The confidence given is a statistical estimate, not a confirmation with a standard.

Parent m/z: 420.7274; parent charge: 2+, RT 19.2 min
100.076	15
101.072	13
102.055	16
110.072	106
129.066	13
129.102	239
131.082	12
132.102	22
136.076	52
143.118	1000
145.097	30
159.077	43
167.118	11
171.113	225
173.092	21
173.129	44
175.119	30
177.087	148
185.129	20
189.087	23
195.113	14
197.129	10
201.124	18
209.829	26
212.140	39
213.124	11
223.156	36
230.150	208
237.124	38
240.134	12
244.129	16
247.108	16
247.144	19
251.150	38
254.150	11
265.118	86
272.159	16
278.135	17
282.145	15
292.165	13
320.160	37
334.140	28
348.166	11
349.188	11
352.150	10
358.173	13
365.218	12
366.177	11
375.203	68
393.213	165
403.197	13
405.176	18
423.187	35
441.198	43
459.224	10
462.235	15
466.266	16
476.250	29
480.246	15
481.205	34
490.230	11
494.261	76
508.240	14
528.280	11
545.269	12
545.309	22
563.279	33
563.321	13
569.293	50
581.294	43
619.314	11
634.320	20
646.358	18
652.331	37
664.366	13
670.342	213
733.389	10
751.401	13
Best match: AVTKYTSA
Conf.: 0.99
Alternative assignments: n/a
Chemical formula: C37H61N9O13
Backbone bonds with an ion: 6 of 7
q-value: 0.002
Specificity: one end was not made by the enzyme
Residues whose order the peaks leave open: A1-V2
Explained peaks: 177.09 -> y2; 278.14 -> y3; 441.20 -> y4; 569.29 -> y5; 670.34 -> y6; 171.11 -> b2; 272.16 -> b3; 563.32 -> b5; 664.37 -> b6; 751.40 -> b7; 159.08 -> y2-18; 423.19 -> y4-18; 652.33 -> y6-18; 254.15 -> b3-18; 545.31 -> b5-18; 646.36 -> b6-18; 733.39 -> b7-18; 143.12 -> a2; 173.13 -> int VT-28; 189.09 -> int TS; 201.12 -> int VT; 212.14 -> int TK-18; 230.15 -> int TK; 237.12 -> int YT-28; 247.11 -> int YT-18; 265.12 -> int YT; 292.17 -> int KY; 334.14 -> int YTS-18; 352.15 -> int YTS; 375.20 -> int TKY-18; 393.21 -> int TKY; 480.25 -> int KYTS; 494.26 -> int TKYT; 136.08 -> Imm-Y

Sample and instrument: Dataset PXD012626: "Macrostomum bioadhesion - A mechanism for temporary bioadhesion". Source organism: Macrostomum lignano. The digest was prepared with trypsin. Peptides were fragmented with HCD and the spectra were recorded on Q Exactive.